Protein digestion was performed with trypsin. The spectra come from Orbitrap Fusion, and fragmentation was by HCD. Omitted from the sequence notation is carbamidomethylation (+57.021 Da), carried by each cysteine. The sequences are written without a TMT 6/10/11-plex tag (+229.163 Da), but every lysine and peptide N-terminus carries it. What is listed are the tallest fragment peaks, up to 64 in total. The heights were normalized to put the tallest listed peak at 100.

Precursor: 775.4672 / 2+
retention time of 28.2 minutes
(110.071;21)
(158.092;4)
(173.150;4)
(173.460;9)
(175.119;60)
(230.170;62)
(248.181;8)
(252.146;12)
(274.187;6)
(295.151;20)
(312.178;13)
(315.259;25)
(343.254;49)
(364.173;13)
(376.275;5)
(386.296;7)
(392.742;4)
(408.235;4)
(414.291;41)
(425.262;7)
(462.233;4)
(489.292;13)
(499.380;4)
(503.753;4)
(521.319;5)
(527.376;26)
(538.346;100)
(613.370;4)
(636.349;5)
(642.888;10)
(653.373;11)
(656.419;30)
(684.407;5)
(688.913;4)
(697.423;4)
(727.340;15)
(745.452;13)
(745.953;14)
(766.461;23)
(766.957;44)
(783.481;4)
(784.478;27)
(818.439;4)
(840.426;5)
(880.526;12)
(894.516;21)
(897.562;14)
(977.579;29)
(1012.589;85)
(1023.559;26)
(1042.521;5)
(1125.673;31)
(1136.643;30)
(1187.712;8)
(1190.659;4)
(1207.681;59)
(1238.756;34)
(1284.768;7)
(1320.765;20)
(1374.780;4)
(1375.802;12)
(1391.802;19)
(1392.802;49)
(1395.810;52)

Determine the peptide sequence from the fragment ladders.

Converting the precursor at m/z 775.4672 (2+) to neutral mass gives 1548.920 Da.

Stepping through the y ions from the C-terminus, beginning from water plus a proton (19.018):
y1 175.119: +156.101 = R
y2 312.178: +137.059 = H
y3 425.262: +113.084 = L/I
y4 538.346: +113.084 = L/I
y5 653.373: +115.027 = D
y6 766.461: +113.088 = L/I
y7 894.516: +128.055 = Q
y8 1023.559: +129.043 = E
y9 1136.643: +113.084 = L/I
y10 1207.681: +71.038 = A
Intact peptide (MH+) less the final y ion: 342.25 = L/I with the terminal +229.16

The b series goes from the N-terminus, and its starting value is a proton (1.007):
b1 343.254: +342.247 = L/I with the terminal +229.16
b2 414.291: +71.037 = A
b3 527.376: +113.085 = L/I
b4 656.419: +129.043 = E
b5 784.478: +128.059 = Q
b6 897.562: +113.084 = L/I
b7 1012.589: +115.027 = D
b8 1125.673: +113.084 = L/I
b9 1238.756: +113.083 = L/I
Spacing between the final b ion and MH+ minus water: 293.16 = a gap, perhaps H + R

LALEQIDLIHR, calculated mass 1548.919 Da, is the peptide that was matched. Note that the steps do not separate L from I.

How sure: high
What each peak is:
m/z 175.119: y1+ +R
m/z 312.178: y2+ +H
m/z 425.262: y3+ +I
m/z 538.346: y4+ +L
m/z 653.373: y5+ +D
m/z 766.461: y6+ +I
m/z 894.516: y7+ +Q
m/z 1023.559: y8+ +E
m/z 1136.643: y9+ +L
m/z 1207.681: y10+ +A
m/z 343.254: b1+ +L
m/z 414.291: b2+ +A
m/z 527.376: b3+ +L
m/z 656.419: b4+ +E
m/z 784.478: b5+ +Q
m/z 897.562: b6+ +I
m/z 1012.589: b7+ +D
m/z 1125.673: b8+ +L
m/z 1238.756: b9+ +I
m/z 158.092: y1-NH3+
m/z 295.151: y2-NH3+
m/z 408.235: y3-NH3+
m/z 521.319: y4-NH3+
m/z 636.349: y5-NH3+
m/z 1190.659: y10-NH3+
m/z 880.526: b6-NH3+
m/z 315.259: a1+
m/z 386.296: a2+
m/z 499.380: a3+
m/z 766.957: precursor-NH3++
m/z 110.071: imm H
m/z 230.170: tag ion
Further peaks fit a co-eluting peptide: NHMDITTPPLPPVAPEVLR, charge 3, m/z 776.10; its peaks: y5+ 613.370, y6+ 684.407, b4+ 727.340, b5+ 840.426, y9+ 977.579, b7+ 1042.521, y11+ 1187.712, y12+ 1284.768